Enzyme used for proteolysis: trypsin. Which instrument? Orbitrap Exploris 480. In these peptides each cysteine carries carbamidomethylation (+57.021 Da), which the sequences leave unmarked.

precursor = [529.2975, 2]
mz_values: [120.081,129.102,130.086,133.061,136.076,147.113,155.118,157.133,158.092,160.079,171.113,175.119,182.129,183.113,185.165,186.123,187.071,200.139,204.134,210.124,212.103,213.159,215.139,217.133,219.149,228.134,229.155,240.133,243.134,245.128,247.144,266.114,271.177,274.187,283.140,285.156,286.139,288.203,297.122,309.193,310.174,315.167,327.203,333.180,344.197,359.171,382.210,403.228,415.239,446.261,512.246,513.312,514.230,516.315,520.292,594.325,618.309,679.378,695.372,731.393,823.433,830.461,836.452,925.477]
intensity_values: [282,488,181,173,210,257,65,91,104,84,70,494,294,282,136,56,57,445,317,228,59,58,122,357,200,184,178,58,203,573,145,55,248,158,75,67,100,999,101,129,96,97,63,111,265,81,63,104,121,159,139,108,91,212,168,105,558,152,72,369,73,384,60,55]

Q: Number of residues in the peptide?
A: Its length is 10 residues.

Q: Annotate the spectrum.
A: 147.11: y1 +K, 204.13: y2 +G, 333.18: y3 +E, 446.26: y4 +L, 618.31: y6 +GD, 731.39: y7 +I, 830.46: y8 +V, 228.13: b2 +QV, 327.20: b3 +V, 129.10: y1-H2O, 130.09: y1-NH3, 186.12: y2-H2O, 315.17: y3-H2O, 210.12: b2-H2O, 309.19: b3-H2O, 310.17: b3-NH3, 594.33: b6-H2O, 836.45: b8-H2O, 200.14: a2, 520.29: parent-H2O(2+), 286.14: int. IGD

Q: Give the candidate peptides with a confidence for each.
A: QVVIGDLEGK
Estimated probability: 99%

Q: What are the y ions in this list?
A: y1, y2, y3, y4, y6, y7 and y8.

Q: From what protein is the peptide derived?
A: Phosphohydrolase (Ferpe_1640, H9UDV5), residues 452 to 461.

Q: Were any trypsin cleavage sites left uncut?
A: Missed sites: 0.